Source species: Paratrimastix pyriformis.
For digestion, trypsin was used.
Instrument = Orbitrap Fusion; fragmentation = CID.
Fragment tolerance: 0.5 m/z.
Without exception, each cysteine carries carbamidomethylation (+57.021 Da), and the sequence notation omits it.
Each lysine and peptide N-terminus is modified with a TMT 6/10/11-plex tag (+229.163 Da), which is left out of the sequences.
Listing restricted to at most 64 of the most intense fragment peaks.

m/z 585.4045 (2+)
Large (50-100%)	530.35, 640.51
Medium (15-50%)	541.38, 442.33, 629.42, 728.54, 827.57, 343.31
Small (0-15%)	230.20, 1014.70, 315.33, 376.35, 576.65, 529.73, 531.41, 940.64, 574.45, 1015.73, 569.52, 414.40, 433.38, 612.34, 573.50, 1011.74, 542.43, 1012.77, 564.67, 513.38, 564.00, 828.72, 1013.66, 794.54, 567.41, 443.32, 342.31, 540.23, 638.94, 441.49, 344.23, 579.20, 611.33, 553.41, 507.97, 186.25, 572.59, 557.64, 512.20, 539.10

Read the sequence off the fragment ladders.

Charge 2+ and m/z 585.4045 put the neutral mass of the precursor at 1168.794 Da.

y series, read from the C-terminus, starting from water plus a proton (19.018):
y1 376.35: +357.33 = K(+229.16)
y2 433.38: +57.03 = G
y3 530.35: +96.97 = P
y4 629.42: +99.07 = V
y5 728.54: +99.12 = V
y6 827.57: +99.03 = V
End of the y ladder to MH+: 342.23 = L/I with the terminal +229.16

For the b series, read from the N-terminus and start from a proton (1.007):
b1 343.31: +342.30 = L/I with the terminal +229.16
b2 442.33: +99.02 = V
b3 541.38: +99.05 = V
b4 640.51: +99.13 = V
b6 794.54: +154.03 = maybe G + P; order not shown
Last b ion to MH+ minus water: 357.25 = K(+229.16)

For the matched peptide, LVVVPGK, the calculated mass is 1168.795 Da. Caveat: nothing in these steps tells L from I.

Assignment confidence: almost certain
Fragment assignments: 530.35 y3 | 640.51 b4 | 541.38 b3 | 442.33 b2 | 629.42 y4 | 728.54 y5 | 827.57 y6 | 343.31 b1 | 315.33 a1 | 376.35 y1 | 576.65 prec-H2O^2 | 531.41 y3 isotope | 414.40 a2 | 433.38 y2 | 612.34 y4-NH3 | 542.43 b3 isotope | 828.72 y6 isotope | 794.54 b6 | 443.32 b2 isotope